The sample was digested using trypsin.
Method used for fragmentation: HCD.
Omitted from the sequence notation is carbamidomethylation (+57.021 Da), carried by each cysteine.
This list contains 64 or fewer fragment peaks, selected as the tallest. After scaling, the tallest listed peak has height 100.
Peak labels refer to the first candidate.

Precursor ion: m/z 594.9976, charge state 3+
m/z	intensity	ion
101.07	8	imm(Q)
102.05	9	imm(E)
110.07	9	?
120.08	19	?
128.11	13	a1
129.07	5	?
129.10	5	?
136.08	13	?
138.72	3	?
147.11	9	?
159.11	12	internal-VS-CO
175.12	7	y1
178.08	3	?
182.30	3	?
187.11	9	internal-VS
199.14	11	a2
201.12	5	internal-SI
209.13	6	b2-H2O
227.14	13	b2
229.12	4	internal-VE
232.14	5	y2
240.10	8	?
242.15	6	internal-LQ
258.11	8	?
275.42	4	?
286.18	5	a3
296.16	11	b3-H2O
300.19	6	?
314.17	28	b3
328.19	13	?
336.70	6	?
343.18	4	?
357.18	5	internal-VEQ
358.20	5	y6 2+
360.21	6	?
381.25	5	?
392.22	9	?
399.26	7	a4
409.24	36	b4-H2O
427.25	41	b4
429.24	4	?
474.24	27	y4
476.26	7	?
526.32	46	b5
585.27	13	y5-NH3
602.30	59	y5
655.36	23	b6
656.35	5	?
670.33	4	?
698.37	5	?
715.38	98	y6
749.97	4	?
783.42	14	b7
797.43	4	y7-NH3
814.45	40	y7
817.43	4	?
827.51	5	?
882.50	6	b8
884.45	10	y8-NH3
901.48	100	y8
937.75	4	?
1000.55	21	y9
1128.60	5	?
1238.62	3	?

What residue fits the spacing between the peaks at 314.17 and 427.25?
The two peaks differ by 113.08; this matches leucine or isoleucine (L/I), residue mass 113.08.

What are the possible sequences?
1) [Acetyl]-LASIVEQVSVLQNQGR (0.99)

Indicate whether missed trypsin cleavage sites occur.
None.